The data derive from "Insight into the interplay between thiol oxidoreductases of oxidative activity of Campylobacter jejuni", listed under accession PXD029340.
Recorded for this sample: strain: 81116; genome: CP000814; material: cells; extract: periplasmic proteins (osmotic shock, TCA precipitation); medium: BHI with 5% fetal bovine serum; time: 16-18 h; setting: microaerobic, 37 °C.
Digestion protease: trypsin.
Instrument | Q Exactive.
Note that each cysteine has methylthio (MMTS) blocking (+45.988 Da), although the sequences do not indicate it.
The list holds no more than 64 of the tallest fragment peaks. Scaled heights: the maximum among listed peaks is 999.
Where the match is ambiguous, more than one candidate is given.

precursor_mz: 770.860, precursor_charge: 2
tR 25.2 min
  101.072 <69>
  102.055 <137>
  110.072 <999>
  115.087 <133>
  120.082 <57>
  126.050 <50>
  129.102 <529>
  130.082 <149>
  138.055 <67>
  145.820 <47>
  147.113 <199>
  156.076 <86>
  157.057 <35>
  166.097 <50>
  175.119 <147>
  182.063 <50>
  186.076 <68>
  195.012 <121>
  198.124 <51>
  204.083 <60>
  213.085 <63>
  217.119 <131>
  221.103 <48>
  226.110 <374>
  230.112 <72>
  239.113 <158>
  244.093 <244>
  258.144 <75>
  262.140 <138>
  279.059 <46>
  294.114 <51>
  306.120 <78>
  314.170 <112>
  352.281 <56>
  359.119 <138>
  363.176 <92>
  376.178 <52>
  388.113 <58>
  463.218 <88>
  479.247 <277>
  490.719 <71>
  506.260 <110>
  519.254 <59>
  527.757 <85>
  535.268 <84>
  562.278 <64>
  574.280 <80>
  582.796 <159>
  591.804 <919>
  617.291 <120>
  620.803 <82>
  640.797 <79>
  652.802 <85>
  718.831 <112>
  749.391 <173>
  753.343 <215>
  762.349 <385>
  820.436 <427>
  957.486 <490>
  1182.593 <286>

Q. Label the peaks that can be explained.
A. 101.072 [immonium Q]; 102.055 [immonium E]; 110.072 [immonium H]; 120.082 [immonium F]; 129.102 [y1-H2O]; 147.113 [y1]; 213.085 [DP internal]; 244.093 [b2]; 262.140 [y2]; 359.119 [b3]; 363.176 [PQH internal]; 479.247 [y8 2+]; 506.260 [y4]; 582.796 [y10-H2O 2+]; 591.804 [y10 2+]; 640.797 [y11-NH3 2+]; 749.391 [y6]; 762.349 [precursor-NH3 2+]; 820.436 [y7]; 957.486 [y8]; 1182.593 [y10]

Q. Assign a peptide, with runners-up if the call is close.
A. NEDPQHASRPFDK
P(correct): 0.99
Next best: -